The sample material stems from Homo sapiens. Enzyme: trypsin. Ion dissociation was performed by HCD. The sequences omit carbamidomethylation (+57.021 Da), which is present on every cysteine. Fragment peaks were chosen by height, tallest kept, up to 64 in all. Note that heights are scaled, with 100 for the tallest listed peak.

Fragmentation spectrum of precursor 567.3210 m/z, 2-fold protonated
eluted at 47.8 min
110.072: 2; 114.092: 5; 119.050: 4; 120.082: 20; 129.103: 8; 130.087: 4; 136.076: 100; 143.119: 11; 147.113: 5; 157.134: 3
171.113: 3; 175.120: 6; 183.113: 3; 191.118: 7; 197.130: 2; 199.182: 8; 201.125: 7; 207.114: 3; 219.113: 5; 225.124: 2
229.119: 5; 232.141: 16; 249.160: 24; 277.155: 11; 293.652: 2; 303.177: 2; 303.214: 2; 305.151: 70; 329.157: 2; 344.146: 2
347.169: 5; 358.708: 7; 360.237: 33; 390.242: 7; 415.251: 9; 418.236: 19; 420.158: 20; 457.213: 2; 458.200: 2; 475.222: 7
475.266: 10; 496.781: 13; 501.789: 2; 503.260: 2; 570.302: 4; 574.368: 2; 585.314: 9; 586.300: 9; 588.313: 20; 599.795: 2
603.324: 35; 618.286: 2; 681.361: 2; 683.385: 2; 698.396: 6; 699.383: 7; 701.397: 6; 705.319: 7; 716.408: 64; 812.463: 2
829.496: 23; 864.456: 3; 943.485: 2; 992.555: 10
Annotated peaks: 147.113 (y1+) | 303.214 (y2+) | 360.237 (y3+) | 475.266 (y4+) | 603.324 (y5+) | 716.408 (y6+) | 358.708 (y6++) | 829.496 (y7+) | 415.251 (y7++) | 992.555 (y8+) | 496.781 (y8++) | 305.151 (b2+) | 418.236 (b3+) | 129.103 (y1-H2O+) | 130.087 (y1-NH3+) | 585.314 (y5-H2O+) | 586.300 (y5-NH3+) | 293.652 (y5-NH3++) | 698.396 (y6-H2O+) | 699.383 (y6-NH3+) | 812.463 (y7-NH3+) | 114.092 (a1+) | 277.155 (a2+) | 390.242 (a3+) | 329.157 (internal-DGR) | 136.076 (immonium Y)
Assignment: (ac)-VYLLQDGRK
Probability correct: 99%
Other candidates: none
Precursor error: +3.0 ppm | Share of listed intensity explained: 68% | Organism: Homo sapiens | Neutral mass: 1132.627 Da | Order not fixed by the main ion series: none